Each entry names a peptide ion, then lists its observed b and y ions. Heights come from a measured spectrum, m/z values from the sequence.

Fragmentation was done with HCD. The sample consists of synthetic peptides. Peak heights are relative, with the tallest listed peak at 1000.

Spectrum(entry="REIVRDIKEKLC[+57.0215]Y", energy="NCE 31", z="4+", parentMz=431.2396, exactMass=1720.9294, mz=[182.08,286.15,327.71,342.11,380.56,385.22,399.24,420.72,423.25,441.76,460.95,477.26,498.30,505.81,514.29,570.33,583.29,634.38,690.92,712.33,840.43], int=[190,20,40,50,30,1000,30,50,40,70,80,100,20,50,170,20,30,40,20,80,40], assignment=["y(1)","b(2)","b(5)^2","y(2)","b(9)^3","b(6)^2","b(3)","y(6)^2","b(10)^3","b(7)^2","b(11)^3","y(7)^2","b(4)","b(8)^2","b(12)^3","b(9)^2","y(4)","b(10)^2","b(11)^2","y(5)","y(6)"])

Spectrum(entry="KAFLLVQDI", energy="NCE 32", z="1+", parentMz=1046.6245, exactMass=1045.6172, mz=[132.10,200.14,247.13,347.21,375.19,460.29,474.26,573.38,587.34,672.44,700.42,800.50,847.49,915.53], int=[30,60,10,220,120,610,40,1000,40,960,30,260,20,400], assignment=["y(1)","b(2)","y(2)","b(3)","y(3)","b(4)","y(4)","b(5)","y(5)","b(6)","y(6)","b(7)","y(7)","b(8)"])

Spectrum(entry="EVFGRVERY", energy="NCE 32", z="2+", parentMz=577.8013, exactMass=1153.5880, mz=[182.08,229.12,338.18,361.70,376.19,390.21,463.75,467.22,487.26,513.28,566.29,589.31,688.38,779.42,817.42,926.48], int=[112,400,387,50,25,50,188,112,1000,612,288,162,62,50,363,50], assignment=["y(1)","b(2)","y(2)","y(5)^2","b(3)","y(6)^2","y(7)^2","y(3)","b(8)^2","y(8)^2","y(4)","b(5)","b(6)","y(6)","b(7)","y(7)"])

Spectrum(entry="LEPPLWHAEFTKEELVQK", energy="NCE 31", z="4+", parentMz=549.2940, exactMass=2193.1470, mz=[147.11,243.13,275.17,374.24,437.26,487.32,487.78,526.94,548.95,561.31,586.65,616.37,619.00,625.83,651.35,661.35,729.88,745.41,789.90,822.92,854.42,873.50,879.46,927.99,974.55,1121.62,1250.66,1321.70], int=[240,660,160,90,50,70,70,30,70,120,40,90,410,50,1000,110,170,230,110,210,20,100,90,250,70,50,20,40], assignment=["y(1)","b(2)","y(2)","y(3)","y(7)^2","y(4)","y(8)^2","b(13)^3","y(13)^3","y(9)^2","y(14)^3","y(5)","y(15)^3","y(10)^2","y(16)^3","y(11)^2","y(12)^2","y(6)","b(13)^2","y(13)^2","b(14)^2","y(7)","y(14)^2","y(15)^2","y(8)","y(9)","y(10)","y(11)"])

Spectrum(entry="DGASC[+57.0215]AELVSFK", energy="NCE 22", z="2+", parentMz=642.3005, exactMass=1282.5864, mz=[147.11,173.06,244.09,294.18,331.12,381.21,477.24,480.28,491.16,520.76,556.28,562.19,584.79,593.37,691.24,722.41,793.45,804.32,903.39,953.48,990.42,1040.51,1111.55], int=[120,450,720,150,320,1000,130,270,130,590,220,90,50,210,80,290,500,120,200,450,30,630,30], assignment=["y(1)","b(2)","b(3)","y(2)","b(4)","y(3)","y(8)^2","y(4)","b(5)","y(9)^2","y(10)^2","b(6)","y(11)^2","y(5)","b(7)","y(6)","y(7)","b(8)","b(9)","y(8)","b(10)","y(9)","y(10)"])

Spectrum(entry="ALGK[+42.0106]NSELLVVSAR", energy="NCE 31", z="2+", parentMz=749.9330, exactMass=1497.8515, mz=[175.12,185.13,242.15,246.16,333.19,412.26,432.26,526.30,531.32,629.36,644.41,714.41,742.37,757.49,855.46,886.54,968.54,973.57,1087.61,1257.72,1314.74], int=[60,160,30,50,350,90,370,30,320,20,300,10,30,350,30,240,10,530,1000,40,280], assignment=["y(1)","b(2)","b(3)","y(2)","y(3)","b(4)","y(4)","b(5)","y(5)","y(11)^2","y(6)","y(13)^2","b(7)","y(7)","b(8)","y(8)","b(9)","y(9)","y(10)","y(11)","y(12)"])

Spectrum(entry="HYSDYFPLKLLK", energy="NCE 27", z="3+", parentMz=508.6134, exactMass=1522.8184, mz=[147.11,260.20,301.13,356.26,373.28,388.16,407.16,429.79,455.69,501.38,503.19,511.33,612.36,614.46,632.82,666.25,689.36,693.89,711.51,813.32,858.58,1023.46], int=[100,30,150,520,50,10,20,80,20,90,380,80,80,120,90,980,40,90,1000,230,40,30], assignment=["y(1)","y(2)","b(2)","y(6)^2","y(3)","b(3)","b(6)^2","y(7)^2","b(7)^2","y(4)","b(4)","y(8)^2","y(10)^2","y(5)","b(10)^2","b(5)","b(11)^2","y(11)^2","y(6)","b(6)","y(7)","b(8)"])

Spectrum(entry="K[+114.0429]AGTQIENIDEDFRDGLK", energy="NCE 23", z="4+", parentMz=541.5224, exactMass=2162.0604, mz=[147.11,300.66,314.18,317.22,357.20,368.21,371.20,421.72,425.72,441.22,472.25,478.74,484.23,490.25,521.93,535.29,547.76,600.31,604.30,616.29,661.32,713.39,725.84,735.41,782.39,788.37,842.44,846.42,956.48,979.48,1094.51], int=[20,100,20,30,70,60,20,80,10,30,60,50,20,60,70,50,350,770,200,30,1000,210,930,10,270,20,40,20,30,10,20], assignment=["y(1)","b(5)^2","b(2)","y(3)","b(6)^2","y(6)^2","b(3)","b(7)^2","y(7)^2","y(11)^3","b(4)","b(8)^2","y(12)^3","y(8)^2","y(13)^3","b(9)^2","y(9)^2","b(5)","y(10)^2","b(15)^3","y(11)^2","b(6)","y(12)^2","y(6)","y(13)^2","b(13)^2","b(7)","y(14)^2","b(8)","y(8)","y(9)"])

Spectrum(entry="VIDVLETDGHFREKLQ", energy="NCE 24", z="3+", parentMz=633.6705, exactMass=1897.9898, mz=[147.08,213.16,260.16,328.19,427.26,507.78,540.34,565.29,615.81,680.34,691.86,736.88,786.41,820.43,843.93,900.47,1014.55], int=[610,250,20,220,90,30,30,20,90,200,50,350,140,20,1000,90,20], assignment=["y(1)","b(2)","y(2)","b(3)","b(4)","y(8)^2","b(5)","y(9)^2","y(10)^2","y(11)^2","b(12)^2","y(12)^2","y(13)^2","b(14)^2","y(14)^2","y(15)^2","y(8)"])

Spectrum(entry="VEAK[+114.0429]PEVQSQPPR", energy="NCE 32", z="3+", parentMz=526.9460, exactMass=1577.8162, mz=[175.12,185.12,229.12,272.17,300.16,369.22,384.70,434.23,497.28,519.27,541.78,542.29,584.32,639.35,640.34,675.86,712.37,740.38,768.39,811.44,867.46,940.48,995.52,1037.54], int=[130,50,540,90,80,920,10,40,210,310,10,190,1000,80,180,20,540,30,140,200,100,80,20,990], assignment=["y(1)","y(3)^2","b(2)","y(2)","b(3)","y(3)","b(6)^2","b(7)^2","y(4)","y(9)^2","b(9)^2","b(4)","y(5)","b(5)","y(10)^2","y(11)^2","y(6)","y(12)^2","b(6)","y(7)","b(7)","y(8)","b(8)","y(9)"])

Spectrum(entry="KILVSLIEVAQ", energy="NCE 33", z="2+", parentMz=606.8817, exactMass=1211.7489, mz=[147.08,218.11,242.19,317.18,355.27,384.27,446.22,448.79,454.34,541.37,654.45,767.54,896.58,995.65,1066.69], int=[1000,740,20,60,40,40,30,60,100,30,130,110,250,110,60], assignment=["y(1)","y(2)","b(2)","y(3)","b(3)","b(7)^2","y(4)","b(8)^2","b(4)","b(5)","b(6)","b(7)","b(8)","b(9)","b(10)"])

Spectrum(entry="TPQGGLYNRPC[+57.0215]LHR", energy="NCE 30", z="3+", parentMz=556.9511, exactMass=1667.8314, mz=[175.12,199.11,327.17,419.73,476.75,494.25,558.28,614.82,643.33,671.84,682.35,735.87,784.40], int=[110,70,20,10,80,10,190,30,130,1000,60,750,140], assignment=["y(1)","b(2)","b(3)","y(6)^2","y(7)^2","b(9)^2","y(8)^2","y(9)^2","y(10)^2","y(11)^2","y(5)","y(12)^2","y(13)^2"])

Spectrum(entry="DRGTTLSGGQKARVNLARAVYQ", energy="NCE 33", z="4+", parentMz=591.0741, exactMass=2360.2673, mz=[147.08,272.14,310.14,366.19,430.20,531.25,544.31,552.30,573.32,595.34,611.01,630.86,636.35,644.34,651.70,684.72,694.91,707.38,731.37,739.07,758.94,787.45,815.96,859.48,916.02], int=[1000,32,65,65,65,742,161,32,355,32,32,323,65,419,65,194,452,97,161,258,194,226,742,903,65], assignment=["y(1)","b(2)","y(2)","b(7)^2","b(4)","b(5)","y(15)^3","b(16)^3","y(16)^3","y(10)^2","y(17)^3","y(11)^2","y(5)","b(6)","b(19)^3","b(20)^3","y(12)^2","y(6)","b(7)","b(21)^3","y(13)^2","y(14)^2","y(15)^2","y(16)^2","y(17)^2"])